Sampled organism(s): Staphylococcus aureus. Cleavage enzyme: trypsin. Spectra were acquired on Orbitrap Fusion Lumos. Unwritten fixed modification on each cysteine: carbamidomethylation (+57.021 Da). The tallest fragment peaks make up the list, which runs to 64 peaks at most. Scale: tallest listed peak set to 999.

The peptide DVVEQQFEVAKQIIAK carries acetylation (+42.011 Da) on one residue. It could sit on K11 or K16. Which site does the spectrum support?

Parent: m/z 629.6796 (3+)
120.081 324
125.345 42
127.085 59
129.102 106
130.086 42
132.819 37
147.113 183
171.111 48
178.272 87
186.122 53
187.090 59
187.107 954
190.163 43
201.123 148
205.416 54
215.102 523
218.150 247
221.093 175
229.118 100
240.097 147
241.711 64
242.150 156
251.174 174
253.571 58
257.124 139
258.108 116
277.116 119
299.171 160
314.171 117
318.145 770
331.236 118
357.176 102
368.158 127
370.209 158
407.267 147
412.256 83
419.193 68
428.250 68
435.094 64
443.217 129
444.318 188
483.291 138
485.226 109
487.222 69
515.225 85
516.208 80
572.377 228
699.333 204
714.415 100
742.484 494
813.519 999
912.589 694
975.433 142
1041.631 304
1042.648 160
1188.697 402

K11 accounts for y2 at 218.150, y4 at 444.318 and y5 at 572.377, which K16 cannot do. The answer is K11, corresponding to DVVEQQFEVAK(+42.01)QIIAK.

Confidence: fairly high, 90%
Fragment annotation: imm. F (120.08); y1-H2O (129.10); y1-NH3 (130.09); y1 (147.11); int. VA (171.11); a2 (187.11); y2-NH3 (201.12); b2 (215.10); y2 (218.15); int. VE (229.12); int. EQ-H2O (240.10); int. AK(+42.01) (242.15); int. QQ (257.12); int. EQ (258.11); int. FE (277.12); int. K(+42.01)Q (299.17); b3 (314.17); y3 (331.24); int. VEQ (357.18); int. AK(+42.01)Q (370.21); y7++ (407.27); int. K(+42.01)QI (412.26); b4 (443.22); y4 (444.32); int. AK(+42.01)QI (483.29); y5 (572.38); b6 (699.33); y6 (742.48); y7 (813.52); y8 (912.59); b8 (975.43); y9 (1041.63); y10 (1188.70)